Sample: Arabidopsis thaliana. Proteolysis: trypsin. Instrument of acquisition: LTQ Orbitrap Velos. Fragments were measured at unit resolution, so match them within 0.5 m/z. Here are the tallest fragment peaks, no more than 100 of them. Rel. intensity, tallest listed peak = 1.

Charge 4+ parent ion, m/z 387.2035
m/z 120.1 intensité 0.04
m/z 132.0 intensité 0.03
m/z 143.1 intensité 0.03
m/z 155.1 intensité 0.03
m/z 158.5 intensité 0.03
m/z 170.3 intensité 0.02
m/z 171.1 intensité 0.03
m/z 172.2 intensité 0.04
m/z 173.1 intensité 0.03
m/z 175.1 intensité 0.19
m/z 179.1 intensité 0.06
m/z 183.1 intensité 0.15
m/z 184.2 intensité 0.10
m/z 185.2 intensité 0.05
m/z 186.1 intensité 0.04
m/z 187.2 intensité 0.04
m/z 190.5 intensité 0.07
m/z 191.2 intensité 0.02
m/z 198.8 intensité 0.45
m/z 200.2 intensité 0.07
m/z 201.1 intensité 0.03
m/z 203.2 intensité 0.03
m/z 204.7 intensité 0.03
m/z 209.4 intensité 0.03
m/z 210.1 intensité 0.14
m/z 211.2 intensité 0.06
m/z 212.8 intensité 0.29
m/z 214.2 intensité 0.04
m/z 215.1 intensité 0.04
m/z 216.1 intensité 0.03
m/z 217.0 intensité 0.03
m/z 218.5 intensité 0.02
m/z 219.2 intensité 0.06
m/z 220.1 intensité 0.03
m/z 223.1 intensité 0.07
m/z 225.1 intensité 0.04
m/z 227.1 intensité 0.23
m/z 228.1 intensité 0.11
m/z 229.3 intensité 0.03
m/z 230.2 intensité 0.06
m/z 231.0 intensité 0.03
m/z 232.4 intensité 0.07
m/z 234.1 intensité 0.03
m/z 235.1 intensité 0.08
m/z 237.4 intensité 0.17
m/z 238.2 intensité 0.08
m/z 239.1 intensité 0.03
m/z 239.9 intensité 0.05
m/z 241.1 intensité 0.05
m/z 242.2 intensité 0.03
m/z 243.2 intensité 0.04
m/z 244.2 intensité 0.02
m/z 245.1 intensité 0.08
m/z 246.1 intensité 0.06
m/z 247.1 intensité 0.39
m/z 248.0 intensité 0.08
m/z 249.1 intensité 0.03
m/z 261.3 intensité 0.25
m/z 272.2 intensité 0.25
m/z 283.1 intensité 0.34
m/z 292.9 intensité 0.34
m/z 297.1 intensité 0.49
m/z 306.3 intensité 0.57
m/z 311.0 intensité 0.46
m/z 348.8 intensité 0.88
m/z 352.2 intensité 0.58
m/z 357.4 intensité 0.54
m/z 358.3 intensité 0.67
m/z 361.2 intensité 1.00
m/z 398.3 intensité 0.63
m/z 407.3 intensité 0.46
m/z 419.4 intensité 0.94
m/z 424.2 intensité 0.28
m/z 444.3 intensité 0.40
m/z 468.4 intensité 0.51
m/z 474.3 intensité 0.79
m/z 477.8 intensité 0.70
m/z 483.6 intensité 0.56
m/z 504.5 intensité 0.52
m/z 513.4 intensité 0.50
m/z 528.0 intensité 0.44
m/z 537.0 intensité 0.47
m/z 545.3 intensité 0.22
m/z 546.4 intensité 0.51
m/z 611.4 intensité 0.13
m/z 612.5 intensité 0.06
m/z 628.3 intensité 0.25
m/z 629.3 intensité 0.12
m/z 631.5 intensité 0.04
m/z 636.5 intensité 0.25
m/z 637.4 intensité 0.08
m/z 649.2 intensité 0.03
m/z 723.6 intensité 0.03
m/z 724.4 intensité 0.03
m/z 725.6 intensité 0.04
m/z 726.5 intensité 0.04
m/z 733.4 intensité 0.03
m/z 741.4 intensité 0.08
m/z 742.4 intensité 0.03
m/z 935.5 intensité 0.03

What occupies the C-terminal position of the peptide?
It is arginine (R).

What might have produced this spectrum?
PIRGPPDSDHIWR
Confidence: 0.99

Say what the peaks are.
175.1 y1, 361.2 y2, 474.3 y3, 611.4 y4, 306.3 y4(2+), 407.3 y6(2+), 272.2 y6(3+), 513.4 y8(2+), 483.6 y12(3+), 424.2 b4, 212.8 b4(2+), 261.3 b5(2+), 733.4 b7, 935.5 b9, 468.4 b9(2+), 537.0 b10(2+), 183.1 a2, 358.3 b10(3+) or b7-H2O(2+), 612.5 y4+i

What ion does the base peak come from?
You are looking at y2 at m/z 361.2, which corresponds to the last 2 residues (WR), charge 1+.

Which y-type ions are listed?
y1, y2, y3, y4, y6, y8 and y12.

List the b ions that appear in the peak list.
b4, b5, b7, b9 and b10.